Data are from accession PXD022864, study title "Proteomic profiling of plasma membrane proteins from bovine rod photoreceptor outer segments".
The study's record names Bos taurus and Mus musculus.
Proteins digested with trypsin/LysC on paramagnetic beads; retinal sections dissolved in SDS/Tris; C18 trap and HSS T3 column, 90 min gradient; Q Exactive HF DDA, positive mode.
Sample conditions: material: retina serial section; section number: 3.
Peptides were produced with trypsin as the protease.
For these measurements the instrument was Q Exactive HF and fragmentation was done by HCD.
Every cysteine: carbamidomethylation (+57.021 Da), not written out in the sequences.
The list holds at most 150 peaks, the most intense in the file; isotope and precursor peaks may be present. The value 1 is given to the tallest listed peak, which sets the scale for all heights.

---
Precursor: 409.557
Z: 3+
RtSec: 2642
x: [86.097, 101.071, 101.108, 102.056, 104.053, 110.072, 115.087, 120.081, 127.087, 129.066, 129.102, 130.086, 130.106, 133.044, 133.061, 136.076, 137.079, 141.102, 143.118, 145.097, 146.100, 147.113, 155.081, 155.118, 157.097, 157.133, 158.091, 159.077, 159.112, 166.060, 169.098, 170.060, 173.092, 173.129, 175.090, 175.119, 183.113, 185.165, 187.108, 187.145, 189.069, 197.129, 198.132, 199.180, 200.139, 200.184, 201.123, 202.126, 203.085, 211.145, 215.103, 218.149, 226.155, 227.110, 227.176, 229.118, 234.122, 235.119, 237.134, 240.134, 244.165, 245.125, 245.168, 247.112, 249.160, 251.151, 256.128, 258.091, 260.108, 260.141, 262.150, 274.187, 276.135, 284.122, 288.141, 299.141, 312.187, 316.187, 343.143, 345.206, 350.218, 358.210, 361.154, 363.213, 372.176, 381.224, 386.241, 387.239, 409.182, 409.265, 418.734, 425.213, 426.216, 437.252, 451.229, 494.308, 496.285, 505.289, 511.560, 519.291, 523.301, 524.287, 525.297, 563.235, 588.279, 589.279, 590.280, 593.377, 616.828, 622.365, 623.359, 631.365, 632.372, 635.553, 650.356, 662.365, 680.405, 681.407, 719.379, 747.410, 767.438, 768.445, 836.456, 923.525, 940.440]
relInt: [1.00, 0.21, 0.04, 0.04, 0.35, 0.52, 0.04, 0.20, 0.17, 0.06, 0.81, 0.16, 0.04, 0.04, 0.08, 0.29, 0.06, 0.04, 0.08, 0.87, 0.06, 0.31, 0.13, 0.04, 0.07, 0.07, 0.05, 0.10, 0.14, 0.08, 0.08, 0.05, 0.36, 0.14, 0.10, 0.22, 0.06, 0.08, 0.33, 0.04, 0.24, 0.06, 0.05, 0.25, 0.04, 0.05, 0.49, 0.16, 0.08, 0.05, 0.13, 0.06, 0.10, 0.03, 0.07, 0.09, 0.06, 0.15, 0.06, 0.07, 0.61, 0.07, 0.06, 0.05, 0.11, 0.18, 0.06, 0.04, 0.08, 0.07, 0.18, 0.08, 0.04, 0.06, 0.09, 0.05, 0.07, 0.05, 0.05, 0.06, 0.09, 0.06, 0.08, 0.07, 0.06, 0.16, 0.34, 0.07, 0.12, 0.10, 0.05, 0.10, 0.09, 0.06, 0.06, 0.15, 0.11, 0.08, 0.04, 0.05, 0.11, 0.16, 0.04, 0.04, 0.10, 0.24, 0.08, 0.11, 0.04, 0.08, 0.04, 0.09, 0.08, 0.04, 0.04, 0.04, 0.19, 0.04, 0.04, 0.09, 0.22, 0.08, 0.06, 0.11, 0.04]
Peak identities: 147.11 (y1); 244.17 (y2); 381.22 (y3); 494.31 (y4); 593.38 (y5); 680.41 (y6); 767.44 (y7); 923.53 (y9); 173.09 (b2); 361.15 (b4); 129.10 (y1-H2O); 130.09 (y1-NH3); 226.16 (y2-H2O); 363.21 (y3-H2O); 155.08 (b2-H2O); 343.14 (b4-H2O); 145.10 (a2); 276.14 (a3); 260.11 (AMG internal); 350.22 (VIH internal); 437.25 (SVIH internal); 86.10 (imm L/I); 101.11 (imm K); 104.05 (imm M); 110.07 (imm H); 130.11 (y1-H2O iso1); 146.10 (a2 iso1); 245.17 (y2 iso1); 681.41 (y6 iso1); 768.45 (y7 iso1)
Peptide: TAMGVSSVIHPK
Assignment confidence: very strong, 99%
Mods: none; Monoisotopic mass: 1225.6489 Da; Bond coverage: 10 of 11; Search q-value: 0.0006; From protein: Oxygen-dependent coproporphyrinogen-III oxidase, mitochondrial (Cpox, P36552); Position in protein: 228-239; Cleavage: one end was not made by the enzyme; Order taken from the database: T1-A2